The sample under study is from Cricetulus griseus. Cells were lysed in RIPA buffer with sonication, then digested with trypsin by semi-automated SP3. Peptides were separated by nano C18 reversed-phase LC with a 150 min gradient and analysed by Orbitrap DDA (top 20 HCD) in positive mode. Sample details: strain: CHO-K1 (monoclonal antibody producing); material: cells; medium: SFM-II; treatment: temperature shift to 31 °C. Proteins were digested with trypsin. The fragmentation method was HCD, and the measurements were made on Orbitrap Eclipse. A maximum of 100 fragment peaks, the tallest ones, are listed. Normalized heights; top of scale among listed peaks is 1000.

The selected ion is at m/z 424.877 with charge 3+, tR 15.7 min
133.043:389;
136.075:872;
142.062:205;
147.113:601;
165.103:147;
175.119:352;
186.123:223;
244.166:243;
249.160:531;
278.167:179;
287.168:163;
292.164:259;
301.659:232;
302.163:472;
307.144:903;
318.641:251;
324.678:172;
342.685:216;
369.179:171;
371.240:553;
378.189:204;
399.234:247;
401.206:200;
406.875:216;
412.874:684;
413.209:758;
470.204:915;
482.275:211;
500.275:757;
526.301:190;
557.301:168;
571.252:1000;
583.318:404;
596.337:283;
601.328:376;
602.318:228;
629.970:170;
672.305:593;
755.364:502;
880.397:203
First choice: IRETTTTYC(cam)K (0.99)
Modified residues: carbamidomethylation on C9 | Chemical formula: C53H89N15O19S | Backbone bonds with an ion: 7 of 9 | Measured neutral mass: 1271.609 Da | Residues whose order the peaks leave open: I1-E3
Fragment assignments: 133.043: immonium C(cam), 136.075: immonium Y, 147.113: y1, 292.164: b5-H2O^2, 307.144: y2, 342.685: b6-H2O^2, 371.240: a3, 399.234: b3, 470.204: y3, 482.275: b4-H2O, 500.275: b4, 571.252: y4, 583.318: b5-H2O, 601.328: b5, 672.305: y5